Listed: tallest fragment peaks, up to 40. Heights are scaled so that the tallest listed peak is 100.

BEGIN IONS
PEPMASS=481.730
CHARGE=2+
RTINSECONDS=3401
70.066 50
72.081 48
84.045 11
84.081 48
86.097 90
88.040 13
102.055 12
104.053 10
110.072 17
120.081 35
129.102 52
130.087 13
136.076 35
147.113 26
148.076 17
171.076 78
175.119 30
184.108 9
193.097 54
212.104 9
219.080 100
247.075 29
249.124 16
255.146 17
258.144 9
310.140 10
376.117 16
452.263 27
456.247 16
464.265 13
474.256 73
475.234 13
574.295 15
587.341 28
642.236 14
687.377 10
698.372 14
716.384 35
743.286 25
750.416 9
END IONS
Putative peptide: DMELPTEK
Confidence: very strong, 99%
Molecular formula: C40H67N9O16S; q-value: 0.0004; Organism: Homo sapiens
Interpreted peaks: 70.066 immonium P, 84.045 immonium E-H2O, 84.081 immonium K-NH3, 86.097 immonium L/I, 88.040 a1, 102.055 immonium E, 104.053 immonium M, 129.102 y1-H2O, 130.087 y1-NH3, 147.113 y1, 219.080 a2, 247.075 b2, 258.144 y2-H2O, 376.117 b3, 456.247 y4-H2O, 474.256 y4, 587.341 y5, 698.372 y6-H2O, 716.384 y6

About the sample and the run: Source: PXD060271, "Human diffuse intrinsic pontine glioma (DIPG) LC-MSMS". Sampled organism(s): Homo sapiens. Sample details: material: cells; extract: anti-Flag immunoprecipitation. The sample was digested using trypsin. Fragment spectra were generated by HCD and measured on Q Exactive HF.